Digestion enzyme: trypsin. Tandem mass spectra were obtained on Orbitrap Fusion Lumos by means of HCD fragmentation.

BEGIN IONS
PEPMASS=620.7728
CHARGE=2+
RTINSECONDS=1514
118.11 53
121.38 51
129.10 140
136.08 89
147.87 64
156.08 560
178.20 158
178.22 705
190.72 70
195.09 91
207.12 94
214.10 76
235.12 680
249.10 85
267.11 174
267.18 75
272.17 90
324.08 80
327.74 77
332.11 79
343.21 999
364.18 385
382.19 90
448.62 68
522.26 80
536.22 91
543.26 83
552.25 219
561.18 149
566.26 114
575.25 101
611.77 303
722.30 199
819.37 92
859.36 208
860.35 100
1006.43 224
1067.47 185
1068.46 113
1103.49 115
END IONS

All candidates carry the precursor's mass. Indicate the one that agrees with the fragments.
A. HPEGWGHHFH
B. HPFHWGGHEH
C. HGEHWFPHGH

The peptide is HPFHWGGHEH (B). Matching b and y ions: 5 for A, 10 for B and 4 for C.

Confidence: 0.99
Identified fragments: y1 156.08, int. GH 195.09, a2 207.12, b2 235.12, y2-H2O 267.11, b3-H2O 364.18, b3 382.19, y5 536.22, y9++ 552.25, prec-H2O++ 611.77, y6 722.30, b7 819.37, y7 859.36, y8 1006.43, b9-H2O 1067.47, y9 1103.49